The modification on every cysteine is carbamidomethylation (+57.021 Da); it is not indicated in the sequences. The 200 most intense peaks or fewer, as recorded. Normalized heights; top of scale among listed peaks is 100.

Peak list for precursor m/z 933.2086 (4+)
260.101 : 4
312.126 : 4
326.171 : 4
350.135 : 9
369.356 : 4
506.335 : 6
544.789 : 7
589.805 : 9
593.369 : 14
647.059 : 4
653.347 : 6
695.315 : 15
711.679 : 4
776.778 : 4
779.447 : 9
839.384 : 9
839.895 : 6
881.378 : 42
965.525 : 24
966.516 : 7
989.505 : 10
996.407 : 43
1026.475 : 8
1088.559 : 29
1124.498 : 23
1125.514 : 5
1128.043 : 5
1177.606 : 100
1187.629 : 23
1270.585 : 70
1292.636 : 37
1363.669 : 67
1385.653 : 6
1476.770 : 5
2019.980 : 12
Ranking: {"FRFEDADDKPVEIDVKDYAIADPDWWSFLVK": "good, 90%"}
Formula: C175H249N39O52
Theoretical neutral mass: 3728.8039 Da
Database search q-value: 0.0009
Protein: Uncharacterized protein (NVIE_017240, A0A060HKI6)
Protein positions: 93-123
Taxon: Nitrososphaera viennensis
Order taken from the database: F1-D5, A6-D7, P10-D14, V15-D17, Y18-A19, P23-D24, F28-K31
Ion assignments:
326.171,int. PVE
350.135,int. DYA
506.335,y4
593.369,y5
653.347,int. PVEIDV
695.315,b5
779.447,y6
839.384,b14^2+
881.378,b7
965.525,y7
996.407,b8
1124.498,b9
1177.606,y9
1292.636,y10
1363.669,y11
1476.770,y12
2019.980,b17

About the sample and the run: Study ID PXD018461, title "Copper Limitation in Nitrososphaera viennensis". This one is from Nitrososphaera viennensis EN76. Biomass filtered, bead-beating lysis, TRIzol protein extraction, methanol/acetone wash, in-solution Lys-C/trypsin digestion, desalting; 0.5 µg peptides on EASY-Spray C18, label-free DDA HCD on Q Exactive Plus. Recorded for this sample: strain: EN76; material: cells; treatment: copper limitation (TETA chelator); time: 13 days; extract: TRIzol protein extract. Cleavage enzyme: trypsin. Tandem mass spectra were obtained on Q Exactive Plus. These are deconvoluted peaks, so an ion of higher charge, the precursor included, can appear at its 1+ m/z.